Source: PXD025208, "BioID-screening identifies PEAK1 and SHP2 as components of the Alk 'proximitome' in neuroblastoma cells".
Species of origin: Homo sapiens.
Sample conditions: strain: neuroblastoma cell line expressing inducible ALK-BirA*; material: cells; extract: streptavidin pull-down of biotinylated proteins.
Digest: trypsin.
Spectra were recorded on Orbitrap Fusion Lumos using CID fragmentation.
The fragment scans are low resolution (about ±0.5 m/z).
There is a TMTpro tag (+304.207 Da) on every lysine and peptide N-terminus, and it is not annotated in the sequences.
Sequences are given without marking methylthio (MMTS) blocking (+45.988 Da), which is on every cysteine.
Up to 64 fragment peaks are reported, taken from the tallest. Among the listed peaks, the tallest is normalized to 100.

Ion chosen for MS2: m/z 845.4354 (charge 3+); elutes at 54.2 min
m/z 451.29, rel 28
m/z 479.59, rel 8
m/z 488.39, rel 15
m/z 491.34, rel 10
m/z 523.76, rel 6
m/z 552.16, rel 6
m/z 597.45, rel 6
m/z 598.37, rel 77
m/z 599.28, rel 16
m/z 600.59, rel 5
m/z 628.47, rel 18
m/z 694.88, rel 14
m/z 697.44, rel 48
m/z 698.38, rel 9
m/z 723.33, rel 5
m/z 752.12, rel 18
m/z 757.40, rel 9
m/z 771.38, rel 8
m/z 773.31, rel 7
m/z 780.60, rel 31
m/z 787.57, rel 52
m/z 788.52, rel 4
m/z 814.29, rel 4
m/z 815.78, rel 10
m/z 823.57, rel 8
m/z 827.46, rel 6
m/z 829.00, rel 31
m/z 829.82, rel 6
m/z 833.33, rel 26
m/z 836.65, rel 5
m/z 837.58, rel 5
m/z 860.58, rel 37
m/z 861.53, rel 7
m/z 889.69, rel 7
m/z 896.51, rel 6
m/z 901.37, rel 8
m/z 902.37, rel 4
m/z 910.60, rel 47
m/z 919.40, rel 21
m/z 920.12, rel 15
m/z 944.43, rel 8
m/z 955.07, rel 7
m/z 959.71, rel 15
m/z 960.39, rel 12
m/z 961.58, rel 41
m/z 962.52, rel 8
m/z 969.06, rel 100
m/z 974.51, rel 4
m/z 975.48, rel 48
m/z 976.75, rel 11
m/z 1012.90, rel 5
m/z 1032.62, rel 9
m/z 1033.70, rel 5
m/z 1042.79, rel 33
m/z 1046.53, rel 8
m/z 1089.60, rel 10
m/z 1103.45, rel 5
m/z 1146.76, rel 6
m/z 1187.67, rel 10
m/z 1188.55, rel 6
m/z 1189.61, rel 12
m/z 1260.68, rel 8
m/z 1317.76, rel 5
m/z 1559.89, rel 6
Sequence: SVHEW[+31.9898]AGGGGGGGGATYVFK
Certainty: 90%
Close rivals: none close
Mods: dioxidation on W5 | Chemical formula: C101[13C]14H170N26[15N]4O34 | Theoretical neutral mass: 2533.2847 Da | Matched intensity: 79% | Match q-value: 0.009 | Protein: ALK tyrosine kinase receptor (ALK, Q9UM73) | Order not shown by the fragments: S1-V2
Assignments: y1 at 451.29, b5^2 at 488.39, b2 at 491.34, b6^2 at 523.76, y2 at 598.37, y2+i at 599.28, b3 at 628.47, b12^2 at 694.88, y3 at 697.44, y3+i at 698.38, b13^2 at 723.33, b14^2 at 752.12, b4 at 757.40, y15-H2O^2 at 771.38, y15^2 at 780.60, b15^2 at 787.57, b16-H2O^2 at 829.00, y4 at 860.58, y4+i at 861.53, y16^2 at 889.69, b17-H2O^2 at 910.60, b17^2 at 919.40, y5 at 961.58, y5+i at 962.52, b18^2 at 969.06, b5 at 975.48, y6 at 1032.62, y6+i at 1033.70, b19^2 at 1042.79, b6 at 1046.53, y7 at 1089.60, b7 at 1103.45, y8 at 1146.76, a9 at 1189.61, y10 at 1260.68, y11 at 1317.76, y15 at 1559.89